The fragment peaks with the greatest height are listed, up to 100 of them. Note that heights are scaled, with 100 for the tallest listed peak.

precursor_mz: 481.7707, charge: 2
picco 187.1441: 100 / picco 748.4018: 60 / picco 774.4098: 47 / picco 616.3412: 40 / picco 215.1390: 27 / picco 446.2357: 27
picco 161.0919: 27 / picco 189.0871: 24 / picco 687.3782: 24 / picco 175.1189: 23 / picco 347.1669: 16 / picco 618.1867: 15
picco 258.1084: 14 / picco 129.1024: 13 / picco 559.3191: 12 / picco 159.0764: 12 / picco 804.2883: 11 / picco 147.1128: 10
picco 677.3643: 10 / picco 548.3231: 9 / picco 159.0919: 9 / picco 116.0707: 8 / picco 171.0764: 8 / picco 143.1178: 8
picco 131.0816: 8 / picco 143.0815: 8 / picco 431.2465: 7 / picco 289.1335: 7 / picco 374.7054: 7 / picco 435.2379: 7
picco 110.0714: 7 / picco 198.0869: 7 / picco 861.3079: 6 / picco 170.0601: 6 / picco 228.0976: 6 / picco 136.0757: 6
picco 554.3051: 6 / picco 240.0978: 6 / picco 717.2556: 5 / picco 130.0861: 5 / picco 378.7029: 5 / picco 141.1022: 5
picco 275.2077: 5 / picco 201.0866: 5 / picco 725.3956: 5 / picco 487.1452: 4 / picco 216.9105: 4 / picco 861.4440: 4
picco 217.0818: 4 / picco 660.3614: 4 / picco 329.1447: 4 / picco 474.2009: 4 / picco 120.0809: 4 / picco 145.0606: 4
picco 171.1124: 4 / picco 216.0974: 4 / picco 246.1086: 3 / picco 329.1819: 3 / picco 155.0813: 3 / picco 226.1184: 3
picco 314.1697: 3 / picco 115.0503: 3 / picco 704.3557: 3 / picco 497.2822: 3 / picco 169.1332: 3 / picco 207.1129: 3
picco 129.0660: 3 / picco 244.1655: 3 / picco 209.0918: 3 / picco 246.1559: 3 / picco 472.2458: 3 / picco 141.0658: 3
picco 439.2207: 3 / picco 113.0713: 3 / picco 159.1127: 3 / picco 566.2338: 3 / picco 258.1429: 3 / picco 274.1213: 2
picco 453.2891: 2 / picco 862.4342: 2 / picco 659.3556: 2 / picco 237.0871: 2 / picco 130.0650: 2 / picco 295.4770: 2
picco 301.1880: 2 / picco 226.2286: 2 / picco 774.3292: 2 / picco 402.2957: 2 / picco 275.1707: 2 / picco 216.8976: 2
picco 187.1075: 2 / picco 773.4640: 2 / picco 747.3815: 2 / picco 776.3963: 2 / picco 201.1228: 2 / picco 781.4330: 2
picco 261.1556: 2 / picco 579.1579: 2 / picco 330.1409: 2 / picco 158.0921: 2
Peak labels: 147.11 = y1 +K, 275.21 = y2 +K, 435.24 = y3 +C[Carbamidomethyl], 548.32 = y4 +L, 677.36 = y5 +E, 748.40 = y6 +A, 374.71 = y6(2+), 431.25 = y7(2+) +L, 215.14 = b2 +TL, 129.10 = y1-H2O, 130.09 = y1-NH3, 659.36 = y5-H2O, 187.14 = a2, 314.17 = int(LAE), 474.20 = int(AELC[Carbamidomethyl])
Plausible peptides: {"TLAELC[Carbamidomethyl]KK": "99%"}
Molecular formula: C41H75N11O13S | Backbone bonds with an ion: 7 of 7 | Source protein: eIF-2-alpha kinase activator GCN1 (A0A0F7SIM3) | Neutral mass: 961.527 Da | Residues whose order the peaks leave open: none
Likely co-fragmented peptide: TSSAGLVGDR, charge 2, m/z 481.75; its peaks: 175.12 = y1, 189.09 = b2, 347.17 = y3, 446.24 = y4, 559.32 = y5, 616.34 = y6, 687.38 = y7, 774.41 = y8, 861.44 = y9

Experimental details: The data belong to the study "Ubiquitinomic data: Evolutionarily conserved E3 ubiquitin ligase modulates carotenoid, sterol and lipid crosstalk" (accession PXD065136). Species: Phaffia rhodozyma. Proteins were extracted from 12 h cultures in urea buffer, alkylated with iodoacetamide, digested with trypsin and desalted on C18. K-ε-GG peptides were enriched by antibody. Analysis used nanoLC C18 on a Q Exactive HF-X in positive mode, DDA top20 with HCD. Recorded for this sample: strain: CBS 6938; genotype: wild type; material: cells; time: 12 h culture; extract: K-ε-GG ubiquitin remnant peptide enrichment. Peptides were produced with trypsin as the protease. Note that the data were acquired on Q Exactive HF-X with HCD fragmentation.